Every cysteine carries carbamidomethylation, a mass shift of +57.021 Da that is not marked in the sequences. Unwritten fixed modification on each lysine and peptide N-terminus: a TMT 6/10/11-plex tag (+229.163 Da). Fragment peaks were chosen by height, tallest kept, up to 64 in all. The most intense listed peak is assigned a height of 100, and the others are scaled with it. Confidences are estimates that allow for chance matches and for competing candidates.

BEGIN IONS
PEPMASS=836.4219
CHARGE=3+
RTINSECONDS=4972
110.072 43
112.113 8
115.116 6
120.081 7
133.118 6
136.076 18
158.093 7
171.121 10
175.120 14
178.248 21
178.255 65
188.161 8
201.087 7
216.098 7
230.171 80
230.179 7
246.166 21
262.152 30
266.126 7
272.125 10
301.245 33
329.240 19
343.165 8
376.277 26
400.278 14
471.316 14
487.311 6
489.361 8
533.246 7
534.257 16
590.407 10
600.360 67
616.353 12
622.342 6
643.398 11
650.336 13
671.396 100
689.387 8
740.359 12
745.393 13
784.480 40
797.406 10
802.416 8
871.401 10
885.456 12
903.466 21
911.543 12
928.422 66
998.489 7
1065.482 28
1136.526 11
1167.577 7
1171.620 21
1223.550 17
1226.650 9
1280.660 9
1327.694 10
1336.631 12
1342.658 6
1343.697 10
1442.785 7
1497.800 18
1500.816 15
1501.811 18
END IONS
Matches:
  VAAEAIQSGDLSAHGMSVYESR (prob. 99%)
PTMs: only the fixed ones
Chemical formula: C103[13C]4H172N29[15N]O37S
Theoretical neutral mass: 2506.2325 Da
Error: +4.5 ppm
Share of listed intensity explained: 61%
Bond coverage: 15 of 21
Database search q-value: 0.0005
Protein: Electron-transferring-flavoprotein dehydrogenase (Dhaf_2774, B8FX79)
Position in protein: 328-349
Annotated peaks: 110.072 is imm H, 136.076 is imm Y, 158.093 is y1-NH3, 175.120 is y1, 201.087 is AE internal, 216.098 is QS internal, 230.171 is tag ion, 262.152 is y2, 266.126 is AHG internal, 272.125 is AAE internal, 301.245 is a1, 329.240 is b1, 343.165 is AAEA internal, 400.278 is b2, 471.316 is b3, 533.246 is y9²⁺, 600.360 is b4, 643.398 is a5, 671.396 is b5, 740.359 is y6, 784.480 is b6, 871.401 is y7, 928.422 is y8, 1065.482 is y9, 1136.526 is y10, 1171.620 is b10, 1223.550 is y11, 1336.631 is y12, 1442.785 is b13

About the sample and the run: The origin of the sample is Desulfitobacterium hafniense DCB-2. Experimental condition: strain: DCB-2; material: cells; extract: OFF-Gel peptide fraction; fraction: 02. The sample was digested using trypsin. MS2 spectra: HCD, acquired on Orbitrap Fusion Lumos.